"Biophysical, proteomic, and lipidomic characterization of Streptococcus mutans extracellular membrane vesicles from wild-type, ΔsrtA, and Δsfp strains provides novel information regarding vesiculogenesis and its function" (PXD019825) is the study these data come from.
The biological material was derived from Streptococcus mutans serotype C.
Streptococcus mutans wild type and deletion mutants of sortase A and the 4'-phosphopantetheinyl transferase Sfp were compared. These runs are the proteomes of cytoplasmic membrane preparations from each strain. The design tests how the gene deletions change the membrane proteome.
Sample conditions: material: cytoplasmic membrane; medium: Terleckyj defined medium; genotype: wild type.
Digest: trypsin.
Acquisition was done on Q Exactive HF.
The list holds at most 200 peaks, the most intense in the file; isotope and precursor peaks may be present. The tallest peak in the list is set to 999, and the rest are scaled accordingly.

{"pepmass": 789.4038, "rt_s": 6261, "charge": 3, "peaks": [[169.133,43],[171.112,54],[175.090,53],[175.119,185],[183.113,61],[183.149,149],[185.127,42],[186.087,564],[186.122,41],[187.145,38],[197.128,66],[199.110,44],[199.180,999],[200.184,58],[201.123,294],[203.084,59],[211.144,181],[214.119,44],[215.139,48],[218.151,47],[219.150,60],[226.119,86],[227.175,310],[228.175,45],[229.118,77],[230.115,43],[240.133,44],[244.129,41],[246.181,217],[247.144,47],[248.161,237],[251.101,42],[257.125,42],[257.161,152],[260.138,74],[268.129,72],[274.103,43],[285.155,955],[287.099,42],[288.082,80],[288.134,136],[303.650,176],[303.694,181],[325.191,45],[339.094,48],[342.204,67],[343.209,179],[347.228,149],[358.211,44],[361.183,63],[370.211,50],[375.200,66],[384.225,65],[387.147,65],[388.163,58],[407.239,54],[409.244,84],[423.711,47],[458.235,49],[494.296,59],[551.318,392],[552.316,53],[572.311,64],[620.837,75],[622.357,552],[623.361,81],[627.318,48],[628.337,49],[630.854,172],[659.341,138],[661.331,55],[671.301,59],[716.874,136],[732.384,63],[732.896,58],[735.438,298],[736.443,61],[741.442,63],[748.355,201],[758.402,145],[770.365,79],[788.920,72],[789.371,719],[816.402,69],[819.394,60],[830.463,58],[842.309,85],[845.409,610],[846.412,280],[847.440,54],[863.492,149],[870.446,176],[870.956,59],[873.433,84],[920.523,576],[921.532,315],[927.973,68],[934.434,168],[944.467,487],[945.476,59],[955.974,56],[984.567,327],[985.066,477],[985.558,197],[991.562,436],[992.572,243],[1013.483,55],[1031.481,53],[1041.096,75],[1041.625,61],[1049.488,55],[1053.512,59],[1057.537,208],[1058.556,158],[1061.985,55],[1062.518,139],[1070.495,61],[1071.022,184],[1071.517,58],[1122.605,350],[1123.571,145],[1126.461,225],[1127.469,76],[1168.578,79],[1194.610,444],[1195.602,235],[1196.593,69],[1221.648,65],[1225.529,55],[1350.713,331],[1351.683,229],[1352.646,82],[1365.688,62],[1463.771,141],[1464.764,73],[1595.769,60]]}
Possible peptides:
- LLDNGNFELGVHIADVSYYVK (confidence 99%)
PTMs: none
Chemical formula: C109H164N26O33
Monoisotopic mass: 2365.1954 Da
Explained intensity: 22%
Bonds covered: 15 of 20
From protein: Ribonuclease R (rnr, A0AAX1K3B3)
Residues: 279-299
Observed mass: 2365.190 Da
Order taken from the database: G5-N6, F7-E8, G10-V11, V20-K21
What each peak is: 246.181 -> y2, 409.244 -> y3, 572.311 -> y4, 659.341 -> y5, 758.402 -> y6, 873.433 -> y7, 944.467 -> y8, 1057.537 -> y9, 1194.610 -> y10, 1350.713 -> y12, 1463.771 -> y13, 732.384 -> y13 2+, 870.446 -> y15 2+, 955.974 -> y17 2+, 227.175 -> b2, 342.204 -> b3, 627.318 -> b6, 1061.985 -> y19-NH3 2+, 199.180 -> a2, 287.099 -> DNG internal, 407.239 -> LGVH internal, 200.184 -> a2 iso1, 945.476 -> y8 iso1, 1464.764 -> y13 iso1